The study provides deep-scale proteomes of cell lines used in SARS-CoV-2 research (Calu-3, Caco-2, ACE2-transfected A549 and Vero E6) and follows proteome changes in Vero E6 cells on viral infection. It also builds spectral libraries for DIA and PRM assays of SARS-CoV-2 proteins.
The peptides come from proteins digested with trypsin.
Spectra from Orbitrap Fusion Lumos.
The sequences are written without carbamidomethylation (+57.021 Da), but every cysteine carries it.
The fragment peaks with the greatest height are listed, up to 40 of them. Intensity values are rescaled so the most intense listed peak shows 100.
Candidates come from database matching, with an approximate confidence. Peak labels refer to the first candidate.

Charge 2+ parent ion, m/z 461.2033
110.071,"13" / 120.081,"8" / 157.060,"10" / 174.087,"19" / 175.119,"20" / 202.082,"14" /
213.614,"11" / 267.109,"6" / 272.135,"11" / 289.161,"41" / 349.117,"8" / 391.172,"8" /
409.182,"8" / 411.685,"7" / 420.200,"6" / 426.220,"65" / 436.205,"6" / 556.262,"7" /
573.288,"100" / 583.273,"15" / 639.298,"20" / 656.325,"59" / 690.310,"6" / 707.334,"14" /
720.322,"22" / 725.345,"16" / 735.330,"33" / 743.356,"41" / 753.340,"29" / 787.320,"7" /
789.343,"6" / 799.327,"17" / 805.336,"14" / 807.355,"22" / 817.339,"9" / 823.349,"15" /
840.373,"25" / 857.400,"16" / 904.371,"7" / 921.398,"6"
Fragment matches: y_1 at 175.12 | y_2 at 289.16 | y_3 at 426.22 | y_4 at 573.29 | y_5 at 720.32 | y_6 at 807.36 | b_2 at 202.08 | b_3 at 349.12 | y_2-NH3 at 272.14 | y_4-NH3 at 556.26 | y_5-CH4SO at 656.33 | y_6-CH4SO at 743.36 | y_6-H2O at 789.34 | a_2 at 174.09 | parent at 921.40 | imm(H) at 110.07 | imm(F) at 120.08
Suggested sequence: NSM[Oxidation]FHNR (99%)
Formula: C37H56N14O12S
Calculated monoisotopic mass: 920.3923 Da
Explained intensity: 60%
Backbone bonds with an ion: 6 of 6
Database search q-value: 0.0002
Measured neutral mass: 920.392 Da
Order not shown by the fragments: none